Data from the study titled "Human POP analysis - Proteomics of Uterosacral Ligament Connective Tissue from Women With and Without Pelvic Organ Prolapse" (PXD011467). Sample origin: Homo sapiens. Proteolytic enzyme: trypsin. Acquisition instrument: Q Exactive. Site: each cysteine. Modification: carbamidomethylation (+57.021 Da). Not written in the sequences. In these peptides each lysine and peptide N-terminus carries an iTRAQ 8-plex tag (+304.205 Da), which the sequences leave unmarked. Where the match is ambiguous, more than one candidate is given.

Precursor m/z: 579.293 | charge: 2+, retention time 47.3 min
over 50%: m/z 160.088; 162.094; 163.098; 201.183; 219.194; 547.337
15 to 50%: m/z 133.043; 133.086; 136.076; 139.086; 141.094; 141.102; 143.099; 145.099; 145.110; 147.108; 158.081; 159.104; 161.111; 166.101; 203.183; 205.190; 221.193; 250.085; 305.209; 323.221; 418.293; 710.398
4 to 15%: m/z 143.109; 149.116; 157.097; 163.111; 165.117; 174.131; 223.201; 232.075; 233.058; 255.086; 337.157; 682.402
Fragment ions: 250.085 [y(2)]; 418.293 [b(1)]; 547.337 [b(2)]; 710.398 [b(3)]; 232.075 [y(2)-H2O]; 682.402 [a(3)]; 133.043 [immonium C(cam)]; 136.076 [immonium Y]
Top hit: LEYPTCA
Confidence: 90%
Modified residues: only the fixed ones
Theoretical neutral mass: 1156.5741 Da
Cleavages seen: 4 of 6
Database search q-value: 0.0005
Stretches of unproven order: P4-T5, C6-A7